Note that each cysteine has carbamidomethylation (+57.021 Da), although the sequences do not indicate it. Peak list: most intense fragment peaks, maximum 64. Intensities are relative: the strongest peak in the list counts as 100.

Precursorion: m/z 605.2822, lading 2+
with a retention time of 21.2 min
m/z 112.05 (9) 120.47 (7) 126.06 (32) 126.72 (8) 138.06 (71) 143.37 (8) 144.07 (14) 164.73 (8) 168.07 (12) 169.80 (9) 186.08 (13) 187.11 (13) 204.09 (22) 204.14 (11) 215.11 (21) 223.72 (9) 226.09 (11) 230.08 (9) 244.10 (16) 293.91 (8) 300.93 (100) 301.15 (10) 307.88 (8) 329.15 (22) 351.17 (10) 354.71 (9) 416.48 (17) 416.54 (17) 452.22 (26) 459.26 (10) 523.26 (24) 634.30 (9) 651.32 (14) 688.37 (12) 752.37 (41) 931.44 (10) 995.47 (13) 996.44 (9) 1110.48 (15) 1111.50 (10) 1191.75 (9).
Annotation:
204.14  y2 +GK
351.17  y3 +M(ox)
452.22  y4 +T
523.26  y5 +A
651.32  y6 +Q
752.37  y7 +T
995.47  y9 +NE
1110.48  y10 +D
215.11  b2 +VD
329.15  b3 +N
459.26  y5-CH4SO
634.30  y6-NH3
688.37  y7-CH4SO
187.11  a2
ID: VDNETQATM(ox)GK (99%)
Modified residues: oxidation on M9
Molecular formula: C47H80N14O21S
Monoisotopic mass: 1208.5343 Da
Share of listed intensity explained: 34%
Backbone bonds with an ion: 9 of 10
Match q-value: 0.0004
Observed mass: 1208.550 Da
Order not shown by the fragments: G10-K11

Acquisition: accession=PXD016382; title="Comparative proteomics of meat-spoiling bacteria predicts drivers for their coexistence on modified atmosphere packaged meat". Sample details: material: bacterial cells; medium: meat simulation medium; time: exponential growth phase. Peptides were generated by digestion with trypsin. Mass spectrometer Q Exactive HF-X, fragmentation HCD.